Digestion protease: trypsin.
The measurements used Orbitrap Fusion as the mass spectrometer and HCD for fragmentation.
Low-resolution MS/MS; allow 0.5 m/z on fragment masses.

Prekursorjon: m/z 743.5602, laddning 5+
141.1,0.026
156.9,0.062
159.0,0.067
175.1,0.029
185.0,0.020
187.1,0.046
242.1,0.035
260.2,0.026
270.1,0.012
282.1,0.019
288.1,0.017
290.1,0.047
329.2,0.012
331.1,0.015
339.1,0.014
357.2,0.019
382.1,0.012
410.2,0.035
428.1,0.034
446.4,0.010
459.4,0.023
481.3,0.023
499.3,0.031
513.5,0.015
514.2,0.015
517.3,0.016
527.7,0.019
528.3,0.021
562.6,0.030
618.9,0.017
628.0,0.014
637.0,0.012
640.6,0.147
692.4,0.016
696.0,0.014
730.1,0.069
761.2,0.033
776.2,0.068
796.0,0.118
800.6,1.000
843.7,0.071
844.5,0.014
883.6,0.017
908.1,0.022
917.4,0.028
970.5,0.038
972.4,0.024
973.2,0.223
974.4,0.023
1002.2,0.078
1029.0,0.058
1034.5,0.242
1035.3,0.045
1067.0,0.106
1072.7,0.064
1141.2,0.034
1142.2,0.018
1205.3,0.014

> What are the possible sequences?
1) SVTSAAPPSPATTHQHSLEEPSNGIRESAPSGKDDR (prob. 0.99)

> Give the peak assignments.
a2 159.0, y1 175.1, b2 187.1, a3 260.2, y2 290.1, b5-H2O 428.1, b6-H2O 499.3, y21+++ 761.2, y17++ 908.1, y18++ 972.4, y19++ 1029.0, y29+++ 1034.5, y30+++ 1067.0, y20++ 1072.7, y21++ 1141.2

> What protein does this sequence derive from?
A-kinase anchor protein 5 (Akap5, D3YVF0), residues 254 to 289.

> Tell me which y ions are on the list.
y1, y2, y17, y18, y19, y20, y21, y29 and y30.

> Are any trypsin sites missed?
The chain stayed uncut after R26 and K33, which makes 2.

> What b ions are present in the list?
b2.